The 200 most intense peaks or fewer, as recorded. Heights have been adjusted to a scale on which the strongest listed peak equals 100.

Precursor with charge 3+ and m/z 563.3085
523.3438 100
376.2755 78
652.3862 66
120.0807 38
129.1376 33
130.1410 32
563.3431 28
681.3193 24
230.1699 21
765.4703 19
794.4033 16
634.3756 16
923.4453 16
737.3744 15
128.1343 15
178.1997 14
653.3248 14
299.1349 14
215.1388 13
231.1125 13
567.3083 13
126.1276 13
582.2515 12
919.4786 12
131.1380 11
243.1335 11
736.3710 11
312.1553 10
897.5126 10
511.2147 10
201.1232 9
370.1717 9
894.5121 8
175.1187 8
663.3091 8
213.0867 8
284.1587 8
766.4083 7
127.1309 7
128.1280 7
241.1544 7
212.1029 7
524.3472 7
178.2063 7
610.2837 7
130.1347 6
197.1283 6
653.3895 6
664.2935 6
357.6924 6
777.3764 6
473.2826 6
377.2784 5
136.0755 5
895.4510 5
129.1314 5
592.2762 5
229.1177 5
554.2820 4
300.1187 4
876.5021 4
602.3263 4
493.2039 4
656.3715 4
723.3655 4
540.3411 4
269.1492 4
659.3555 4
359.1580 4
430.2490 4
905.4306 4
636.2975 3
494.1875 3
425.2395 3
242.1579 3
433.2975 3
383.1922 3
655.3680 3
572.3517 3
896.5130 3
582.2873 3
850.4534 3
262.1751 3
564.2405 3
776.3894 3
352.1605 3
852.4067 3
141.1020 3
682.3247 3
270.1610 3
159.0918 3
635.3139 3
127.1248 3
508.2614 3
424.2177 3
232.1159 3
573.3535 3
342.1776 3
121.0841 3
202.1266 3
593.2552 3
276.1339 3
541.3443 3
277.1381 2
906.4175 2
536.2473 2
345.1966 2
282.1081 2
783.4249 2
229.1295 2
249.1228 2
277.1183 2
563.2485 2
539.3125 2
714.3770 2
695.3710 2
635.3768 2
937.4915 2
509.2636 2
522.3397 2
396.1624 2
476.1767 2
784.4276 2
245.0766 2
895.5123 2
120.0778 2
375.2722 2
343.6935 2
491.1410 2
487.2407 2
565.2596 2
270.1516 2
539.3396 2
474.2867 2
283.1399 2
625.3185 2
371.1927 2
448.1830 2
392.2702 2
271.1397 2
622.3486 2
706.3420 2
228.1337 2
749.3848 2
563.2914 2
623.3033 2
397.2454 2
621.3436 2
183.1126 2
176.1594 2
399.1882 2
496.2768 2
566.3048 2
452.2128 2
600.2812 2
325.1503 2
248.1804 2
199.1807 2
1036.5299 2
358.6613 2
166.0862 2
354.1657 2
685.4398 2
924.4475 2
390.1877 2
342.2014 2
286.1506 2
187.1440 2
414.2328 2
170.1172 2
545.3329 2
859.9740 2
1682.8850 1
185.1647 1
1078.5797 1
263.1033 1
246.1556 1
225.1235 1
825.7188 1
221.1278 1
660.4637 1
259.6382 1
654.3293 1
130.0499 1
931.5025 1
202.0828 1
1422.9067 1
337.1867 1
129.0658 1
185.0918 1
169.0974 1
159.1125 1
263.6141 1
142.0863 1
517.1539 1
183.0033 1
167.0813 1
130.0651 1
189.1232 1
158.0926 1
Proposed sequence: APNSPDVLEIEFK[TMT6plex], probability 0.99
Formula: C74[13C]4H123N16[15N]O24 | Calculated mass: 1686.9031 Da | Precursor mass error: +0.3 ppm | Matched intensity: 64% | Bond coverage: 10 of 12 | Protein: Argininosuccinate synthase (Ass1, P16460) | Residues: 216-228 | Residues the ladder does not order: A1-P2, P5-D6
Fragment ions: 120.08: Imm-F; 121.08: Imm-F isotope; 126.13: tag reporter; 127.12: tag reporter; 127.13: tag reporter; 128.13: tag reporter; 128.13: tag reporter; 129.13: tag reporter; 129.14: tag reporter; 130.13: tag reporter; 130.14: tag reporter; 131.14: tag reporter; 141.10: a2; 167.08: internal SP-H2O; 169.10: b2; 185.09: internal SP; 202.08: internal NS; 212.10: internal PN; 213.09: internal PD; 215.14: internal LE-CO; 225.12: internal LE-H2O; 230.17: tag ion; 243.13: internal LE; 249.12: internal EF-CO; 262.18: y2²⁺; 277.12: internal EF; 282.11: internal SPD-H2O; 283.14: b3; 299.13: internal PNS; 300.12: internal SPD; 312.16: internal PDV; 342.18: a4; 342.20: internal VLE; 352.16: b4-H2O; 370.17: b4; 376.28: y1; 377.28: y1 isotope; 399.19: internal SPDV; 425.24: internal PDVL; 511.21: internal PNSPD; 523.34: y2; 524.35: y2 isotope; 554.28: internal PDVLE; 582.25: b6; 610.28: internal PNSPDV; 634.38: y3-H2O; 635.38: y3-H2O isotope; 652.39: y3; 653.32: a7; 653.39: y3 isotope; 654.33: a7 isotope; 663.31: b7-H2O; 664.29: b7-NH3; 681.32: b7; 682.32: b7 isotope; 765.47: y4; 766.41: a8; 776.39: b8-H2O; 777.38: b8-NH3; 794.40: b8; 876.50: y5-H2O; 894.51: y5; 895.45: a9; 895.51: y5 isotope; 905.43: b9-H2O; 906.42: b9-NH3; 923.45: b9; 924.45: b9 isotope; 1036.53: b10

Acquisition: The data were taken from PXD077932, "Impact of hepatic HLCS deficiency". Species of origin: Mus musculus. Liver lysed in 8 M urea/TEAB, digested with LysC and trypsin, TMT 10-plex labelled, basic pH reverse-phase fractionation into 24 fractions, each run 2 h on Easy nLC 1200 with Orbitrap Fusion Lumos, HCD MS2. The sample: run type: fraction series; material: liver; genotype: Hlcs floxed; time: 24 h fasted; tmt mix: eGFP-injected control and iCre-injected Hlcs liver knockout; fraction: 18. The protease here was trypsin. The peptide ions were fragmented by HCD; the mass spectrometer was Orbitrap Fusion Lumos.